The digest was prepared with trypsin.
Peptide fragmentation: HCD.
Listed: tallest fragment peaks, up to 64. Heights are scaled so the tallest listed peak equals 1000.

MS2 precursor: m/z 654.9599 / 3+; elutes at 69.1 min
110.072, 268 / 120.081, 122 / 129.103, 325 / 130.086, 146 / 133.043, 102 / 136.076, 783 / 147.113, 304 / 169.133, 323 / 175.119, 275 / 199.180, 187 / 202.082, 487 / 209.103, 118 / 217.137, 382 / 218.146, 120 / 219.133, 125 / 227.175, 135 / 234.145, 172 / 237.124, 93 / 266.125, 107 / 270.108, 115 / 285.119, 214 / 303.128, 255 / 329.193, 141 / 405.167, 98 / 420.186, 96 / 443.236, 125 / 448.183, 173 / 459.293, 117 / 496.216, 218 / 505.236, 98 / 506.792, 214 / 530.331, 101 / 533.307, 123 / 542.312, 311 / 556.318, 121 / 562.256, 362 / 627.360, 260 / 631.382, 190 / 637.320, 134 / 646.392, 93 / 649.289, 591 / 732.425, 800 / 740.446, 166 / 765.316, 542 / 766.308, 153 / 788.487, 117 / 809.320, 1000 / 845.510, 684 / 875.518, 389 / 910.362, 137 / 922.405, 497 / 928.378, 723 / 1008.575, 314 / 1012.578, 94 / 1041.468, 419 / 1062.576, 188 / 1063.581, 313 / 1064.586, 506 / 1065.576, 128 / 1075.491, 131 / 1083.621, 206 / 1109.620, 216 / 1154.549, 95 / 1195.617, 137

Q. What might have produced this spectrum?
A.
1. HQETPGDYLLC[Carbamidomethyl]SGSQDR [99%]

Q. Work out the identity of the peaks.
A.
175.119 → y1
505.236 → y4
562.256 → y5
649.289 → y6
809.320 → y7
405.167 → y7²⁺
922.405 → y8
266.125 → b2
496.216 → b4
765.316 → b7
928.378 → b8
1041.468 → b9
1154.549 → b10
910.362 → b8-H2O
270.108 → int. PGD
110.072 → immonium H
133.043 → immonium C(cam)
136.076 → immonium Y
Probable co-eluting peptide: SNTYITTAGAALK [z=2] - y1 147.113, b2 202.082, b3 303.128, y5 459.293, y6 530.331, y8 732.425, y9 845.510, y10 1008.575, y11 1109.620